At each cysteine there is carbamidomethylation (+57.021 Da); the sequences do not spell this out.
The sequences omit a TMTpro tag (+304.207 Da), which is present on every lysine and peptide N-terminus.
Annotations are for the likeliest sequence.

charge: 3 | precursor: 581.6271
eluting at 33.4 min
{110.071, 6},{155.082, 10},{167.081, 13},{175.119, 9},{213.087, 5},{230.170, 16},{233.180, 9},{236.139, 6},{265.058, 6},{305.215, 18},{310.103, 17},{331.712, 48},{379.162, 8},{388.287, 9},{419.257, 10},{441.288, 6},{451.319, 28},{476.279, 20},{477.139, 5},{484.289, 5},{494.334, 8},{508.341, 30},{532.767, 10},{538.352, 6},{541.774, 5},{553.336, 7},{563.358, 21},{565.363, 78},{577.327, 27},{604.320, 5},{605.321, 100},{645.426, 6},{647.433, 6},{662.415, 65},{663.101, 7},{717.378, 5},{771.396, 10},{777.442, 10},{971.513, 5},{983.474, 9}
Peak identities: 451.319: y1 +K; 508.341: y2 +G; 565.363: y3 +G; 662.415: y4 +P; 331.712: y4^2; 777.442: y5 +D; 419.257: b1 +N; 476.279: b2 +G; 605.321: b3 +E; 771.396: b5-H3PO4; 983.474: b7-H3PO4; 577.327: a3; 155.082: int(PG); 213.087: int(PD); 265.058: int(PS[Phospho]); 477.139: int(PS[Phospho]PD); 305.215: intact tag
Proposed sequence: NGEPS[Phospho]PDPGGK, probability 0.99
Calculated mass: 1741.8533 Da | Precursor mass error: +3.5 ppm | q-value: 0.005 | Protein match: TSC22 domain family protein 4 (TSC22D4, Q9Y3Q8) | Protein positions: 45-55 | Specificity: one end was not made by the enzyme | Residues whose order the peaks leave open: P4-P6

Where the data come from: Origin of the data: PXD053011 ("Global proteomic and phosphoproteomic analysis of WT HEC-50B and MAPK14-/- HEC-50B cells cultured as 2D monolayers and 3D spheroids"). organism=Homo sapiens. Recorded for this sample: strain: HEC-50B; material: cells; time: 12 days culture; extract: phosphopeptides (Fe-NTA enrichment); mixed conditions: wild type and MAPK14 knockout, 2D monolayer and 3D spheroid; fraction: 1. The proteins had been digested by trypsin. Fragmentation was carried out by HCD, with Orbitrap Exploris 480 as the instrument.